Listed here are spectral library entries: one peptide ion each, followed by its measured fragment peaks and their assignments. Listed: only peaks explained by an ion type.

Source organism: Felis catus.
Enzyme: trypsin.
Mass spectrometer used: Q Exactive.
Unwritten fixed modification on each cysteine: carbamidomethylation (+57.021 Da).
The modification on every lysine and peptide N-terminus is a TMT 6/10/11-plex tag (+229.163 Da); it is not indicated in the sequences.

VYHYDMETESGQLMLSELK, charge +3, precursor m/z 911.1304
101.072 7 imm(Q)
110.072 23 imm(H)
136.076 14 imm(Y)
230.170 100 tag ion
273.119 5 internal SGQ
301.244 11 a1
315.184 3 b3++
329.239 16 b1
376.276 54 y1
396.714 2 b4++
454.229 37 b5++
489.359 18 y2
492.304 9 b2
519.746 8 b6++
584.271 17 b7++
618.400 7 y3
625.793 12 b8-H2O++
629.357 13 b3
634.794 6 b8++
690.308 5 b9-H2O++
699.309 8 b9++
705.435 28 y4
733.823 6 b10-H2O++
742.829 4 b10++
771.330 4 b11++
792.417 5 b4
818.519 14 y5
835.369 14 b12++
891.906 6 b13++
907.456 11 b5
949.560 14 y6
1038.494 3 b6
1062.638 6 y7
1167.520 5 b7
Chance of being right: 0.99

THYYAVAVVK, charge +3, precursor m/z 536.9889
110.072 6 imm(H)
136.076 100 imm(Y)
143.118 7 internal AV-CO
171.113 5 internal AV
207.113 3 internal YA-CO
230.170 18 tag ion
234.642 6 b2++
235.107 2 internal YA
242.150 1 internal AVA
299.136 2 internal YY-CO
316.174 22 b3++
327.135 1 internal YY
331.217 5 b1
376.276 27 y1
397.706 21 b4++
433.224 28 b5++
440.282 4 a2
450.267 2 b2-H2O
468.277 36 b2
475.344 26 y2
482.758 3 b6++
574.413 13 y3
603.345 4 a3
631.340 18 b3
645.450 17 y4
744.518 4 y5
766.408 2 a4
794.403 5 b4
815.555 3 y6
865.440 7 b5
Chance of being right: 0.99

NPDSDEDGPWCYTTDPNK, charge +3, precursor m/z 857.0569
102.055 3 imm(E)
133.043 11 imm(C(cam))
136.076 30 imm(Y)
159.091 4 imm(W)
185.091 4 internal PD-CO
213.087 5 internal PD
230.170 81 tag ion
256.144 14 internal PW-CO
284.137 5 internal PW
294.189 5 y3++
324.100 4 internal CY
344.214 24 b1
376.277 27 y1
490.316 5 y2
556.289 14 b3
587.372 100 y3
643.320 3 b4
702.390 10 y4
758.348 18 b5
803.436 13 y5
887.388 5 b6
904.483 12 y6
1002.425 22 b7
1059.440 33 b8
Chance of being right: 0.99

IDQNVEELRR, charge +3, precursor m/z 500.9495
101.072 38 imm(Q)
102.055 23 imm(E)
112.087 27 imm(R-NH3)
158.093 13 y1-NH3
175.119 100 y1
222.656 26 y3++
230.170 94 tag ion
287.177 17 y4++
314.195 9 y2-NH3
315.260 17 a1
343.254 32 b1
427.277 11 y3-NH3
444.305 9 y3
458.282 62 b2
495.277 23 prec-NH3+++
513.771 9 y8-NH3++
522.283 23 y8++
556.317 13 y4-NH3
558.342 10 a3
573.343 7 y4
579.796 7 y9++
586.340 42 b3
663.859 9 b9++
684.382 5 y5-H2O
685.361 24 y5-NH3
700.382 48 b4
784.431 7 y6-NH3
Chance of being right: 0.99